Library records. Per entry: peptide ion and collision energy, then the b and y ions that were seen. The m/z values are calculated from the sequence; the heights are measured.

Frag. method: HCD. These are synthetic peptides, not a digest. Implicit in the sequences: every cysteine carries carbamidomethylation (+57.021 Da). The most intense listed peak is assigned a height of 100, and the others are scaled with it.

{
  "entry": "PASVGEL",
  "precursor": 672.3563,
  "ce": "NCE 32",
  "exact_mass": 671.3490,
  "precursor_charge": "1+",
  "peak_list": {"575.304": [3, "y6"],"541.262": [35, "b6"],"504.266": [9, "y5"],"417.234": [11, "y4"],"412.219": [10, "b5"],"355.198": [29, "b4"],"318.166": [14, "y3"],"261.145": [4, "y2"],"256.129": [100, "b3"],"169.097": [41, "b2"],"132.102": [3, "y1"]}
}

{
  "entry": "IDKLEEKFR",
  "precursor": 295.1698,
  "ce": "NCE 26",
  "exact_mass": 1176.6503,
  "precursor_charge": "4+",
  "peak_list": {"821.452": [6, "y6"],"708.367": [32, "y5"],"579.325": [40, "y4"],"475.277": [9, "y7++"],"450.282": [28, "y3"],"411.229": [86, "y6++"],"357.213": [8, "b3"],"355.529": [97, "y8+++"],"354.687": [10, "y5++"],"322.187": [100, "y2"],"317.187": [29, "y7+++"],"290.166": [16, "y4++"],"225.645": [10, "y3++"],"175.119": [34, "y1"]}
}

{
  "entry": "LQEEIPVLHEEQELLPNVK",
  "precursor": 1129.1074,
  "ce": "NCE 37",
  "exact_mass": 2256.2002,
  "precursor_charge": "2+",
  "peak_list": {"1800.938": [2, "b15"],"1687.854": [3, "b14"],"1644.896": [7, "y14"],"1574.770": [5, "b13"],"1448.774": [3, "y12"],"1445.727": [1, "b12"],"1335.690": [7, "y11"],"1317.668": [3, "b11"],"1198.631": [4, "y10"],"1188.626": [24, "b10"],"1069.589": [4, "y9"],"1059.583": [4, "b9"],"940.546": [2, "y8"],"922.524": [2, "b8"],"822.951": [4, "y14++"],"812.488": [2, "y7"],"809.440": [4, "b7"],"724.891": [1, "y12++"],"723.367": [4, "b12++"],"710.372": [1, "b6"],"683.445": [3, "y6"],"668.349": [3, "y11++"],"613.319": [6, "b5"],"570.361": [10, "y5"],"500.235": [36, "b4"],"457.277": [100, "y4"],"371.193": [38, "b3"],"360.224": [10, "y3"],"246.181": [18, "y2"],"242.150": [66, "b2"],"147.113": [7, "y1"]}
}

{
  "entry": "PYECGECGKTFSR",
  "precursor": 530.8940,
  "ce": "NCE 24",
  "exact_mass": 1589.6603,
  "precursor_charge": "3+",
  "peak_list": {"953.313": [2, "b8"],"855.414": [3, "y7"],"747.311": [88, "y12++"],"736.261": [4, "b6"],"695.383": [3, "y6"],"665.779": [88, "y11++"],"601.258": [28, "y10++"],"521.243": [6, "y9++"],"510.267": [12, "y4"],"428.211": [7, "y7++"],"409.219": [3, "y3"],"390.166": [9, "b3"],"261.123": [100, "b2"],"175.119": [4, "y1"]}
}

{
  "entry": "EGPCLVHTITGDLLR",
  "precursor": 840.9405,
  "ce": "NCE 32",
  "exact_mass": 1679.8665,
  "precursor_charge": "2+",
  "peak_list": {"1397.757": [4, "y12"],"1280.594": [4, "b12"],"1237.726": [11, "y11"],"1124.642": [48, "y10"],"1108.546": [1, "b10"],"1025.574": [100, "y9"],"894.414": [7, "b8"],"888.515": [52, "y8"],"793.366": [10, "b7"],"787.467": [22, "y7"],"776.419": [19, "y14++"],"747.909": [21, "y13++"],"674.383": [19, "y6"],"656.307": [8, "b6"],"619.367": [1, "y11++"],"573.336": [7, "y5"],"562.825": [2, "y10++"],"557.239": [9, "b5"],"516.314": [1, "y4"],"513.291": [10, "y9++"],"444.155": [6, "b4"],"401.287": [26, "y3"],"175.119": [15, "y1"]}
}

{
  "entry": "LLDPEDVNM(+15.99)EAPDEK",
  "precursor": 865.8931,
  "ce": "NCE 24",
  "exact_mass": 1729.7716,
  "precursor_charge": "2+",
  "peak_list": {"1504.611": [12, "y13"],"1455.631": [1, "b13"],"1389.584": [23, "y12"],"1292.531": [3, "y11"],"1243.551": [9, "b11"],"1172.514": [3, "b10"],"1163.489": [9, "y10"],"1048.462": [6, "y9"],"1043.471": [1, "b9"],"949.393": [13, "y8"],"835.350": [3, "y7"],"809.351": [2, "y14++"],"782.393": [6, "b7"],"752.809": [37, "y13++"],"695.296": [100, "y12++"],"688.315": [4, "y6"],"683.325": [2, "b6"],"568.298": [3, "b5"],"559.272": [8, "y5"],"488.235": [35, "y4"],"391.182": [1, "y3"],"342.202": [18, "b3"],"276.155": [7, "y2"],"227.175": [11, "b2"],"147.113": [2, "y1"]}
}